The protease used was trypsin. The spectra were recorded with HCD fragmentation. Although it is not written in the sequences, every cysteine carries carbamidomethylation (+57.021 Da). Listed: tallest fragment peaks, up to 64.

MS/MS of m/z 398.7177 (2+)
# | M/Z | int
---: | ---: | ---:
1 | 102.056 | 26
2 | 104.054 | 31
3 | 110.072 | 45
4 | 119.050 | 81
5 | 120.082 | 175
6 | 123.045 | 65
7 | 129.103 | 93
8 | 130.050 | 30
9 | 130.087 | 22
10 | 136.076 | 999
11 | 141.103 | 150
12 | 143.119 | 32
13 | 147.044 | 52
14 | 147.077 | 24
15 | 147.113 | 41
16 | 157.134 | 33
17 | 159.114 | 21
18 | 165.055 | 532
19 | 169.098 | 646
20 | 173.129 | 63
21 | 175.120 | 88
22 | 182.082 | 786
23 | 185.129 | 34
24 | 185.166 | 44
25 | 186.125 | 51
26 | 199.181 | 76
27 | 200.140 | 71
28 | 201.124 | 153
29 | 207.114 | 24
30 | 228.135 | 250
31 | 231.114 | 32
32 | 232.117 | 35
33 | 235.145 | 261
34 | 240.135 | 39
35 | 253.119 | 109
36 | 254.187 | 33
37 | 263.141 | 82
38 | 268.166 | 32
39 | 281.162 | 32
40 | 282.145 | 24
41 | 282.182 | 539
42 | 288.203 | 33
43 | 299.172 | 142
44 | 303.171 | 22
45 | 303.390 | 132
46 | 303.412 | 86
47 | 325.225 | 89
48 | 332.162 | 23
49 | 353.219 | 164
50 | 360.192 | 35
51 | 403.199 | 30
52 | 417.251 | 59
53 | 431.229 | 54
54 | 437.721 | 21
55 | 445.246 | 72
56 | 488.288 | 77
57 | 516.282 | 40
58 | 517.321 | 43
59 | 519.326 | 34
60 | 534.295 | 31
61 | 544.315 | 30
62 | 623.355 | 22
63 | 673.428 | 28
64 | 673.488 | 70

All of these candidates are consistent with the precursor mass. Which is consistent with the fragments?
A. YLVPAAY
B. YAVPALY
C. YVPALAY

Chosen: C (YVPALAY). Matches (b and y ions) = 3 for A, 2 for B and 7 for C.

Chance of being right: 0.95
Marked peaks: Y immonium at 136.076; y1 at 182.082; a2 at 235.145; y2 at 253.119; b2 at 263.141; internal-VPA at 268.166; internal-PAL at 282.182; internal-PALA at 353.219; b3 at 360.192; b4 at 431.229; y5 at 534.295; b5 at 544.315